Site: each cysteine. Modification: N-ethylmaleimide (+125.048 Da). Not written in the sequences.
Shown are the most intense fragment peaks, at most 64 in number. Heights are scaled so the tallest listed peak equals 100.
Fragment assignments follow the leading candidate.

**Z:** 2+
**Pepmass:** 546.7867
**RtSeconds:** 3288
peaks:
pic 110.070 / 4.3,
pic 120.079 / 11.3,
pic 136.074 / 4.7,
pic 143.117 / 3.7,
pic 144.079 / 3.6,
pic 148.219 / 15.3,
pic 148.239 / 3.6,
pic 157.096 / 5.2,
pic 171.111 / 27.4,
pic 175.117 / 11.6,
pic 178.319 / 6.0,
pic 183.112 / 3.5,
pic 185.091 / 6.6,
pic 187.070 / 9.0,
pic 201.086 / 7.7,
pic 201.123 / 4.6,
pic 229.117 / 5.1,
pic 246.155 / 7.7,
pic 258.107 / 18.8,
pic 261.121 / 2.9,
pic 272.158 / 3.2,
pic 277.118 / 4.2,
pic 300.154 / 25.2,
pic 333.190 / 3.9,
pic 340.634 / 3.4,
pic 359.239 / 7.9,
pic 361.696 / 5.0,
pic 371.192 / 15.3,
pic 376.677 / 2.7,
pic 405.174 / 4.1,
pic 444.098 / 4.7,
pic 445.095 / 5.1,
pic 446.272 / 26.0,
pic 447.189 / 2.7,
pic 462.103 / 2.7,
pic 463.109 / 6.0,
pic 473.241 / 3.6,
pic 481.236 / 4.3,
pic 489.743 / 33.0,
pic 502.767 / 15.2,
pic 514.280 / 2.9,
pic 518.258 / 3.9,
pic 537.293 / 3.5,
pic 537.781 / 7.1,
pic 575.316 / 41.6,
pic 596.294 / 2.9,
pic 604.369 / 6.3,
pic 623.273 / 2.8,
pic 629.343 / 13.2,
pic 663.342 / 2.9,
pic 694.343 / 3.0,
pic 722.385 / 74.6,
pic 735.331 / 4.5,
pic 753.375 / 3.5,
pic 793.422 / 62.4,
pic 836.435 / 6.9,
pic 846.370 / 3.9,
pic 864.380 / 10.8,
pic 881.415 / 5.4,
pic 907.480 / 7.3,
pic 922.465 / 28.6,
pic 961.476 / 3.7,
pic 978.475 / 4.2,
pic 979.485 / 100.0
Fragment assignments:
immonium F: 120.08
a2: 143.12
b2: 171.11
y1: 175.12
int(SL-H2O): 183.11
int(GE): 187.07
int(EA): 201.09
int(SL): 201.12
y2: 246.16
int(GEA): 258.11
a3: 272.16
int(FE): 277.12
b3: 300.15
y3: 359.24
y6++: 361.70
b4: 371.19
int(GEAF): 405.17
y4: 446.27
y9-H2O++: 481.24
b5: 518.26
parent-H2O++: 537.78
y5: 575.32
y6: 722.39
y7: 793.42
y8: 922.47
y9-H2O: 961.48
y9: 979.49
Match: IGEAFESLAR
Estimated confidence: 0.99
Other possibilities: none close
PTMs: none
Formula: C48H77N13O16
Calculated monoisotopic mass: 1091.5611 Da
Mass error: -2.1 ppm
Share of listed intensity explained: 70%
Backbone bonds with an ion: 9 of 9
Protein: BY PROTMAP: gi|342320239|gb|EGU12181.1| putative Leucine repeat containing protein [Rhodotorula glutinis ATCC 204091] (FGENESH: predicted gene_11.230, A0A0K3CLQ7)
Protein positions: 1365-1374
Measured neutral mass: 1091.559 Da
Residues the ladder does not order: none

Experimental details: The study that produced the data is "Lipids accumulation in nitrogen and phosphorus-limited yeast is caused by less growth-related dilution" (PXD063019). Species listed for the study: Yarrowia lipolytica and Rhodotorula toruloides. Sample details: strain: IFO0880; material: cells; method: label-free data-dependent acquisition, Orbitrap Fusion Lumos. The sample was digested using trypsin. Fragmentation | HCD.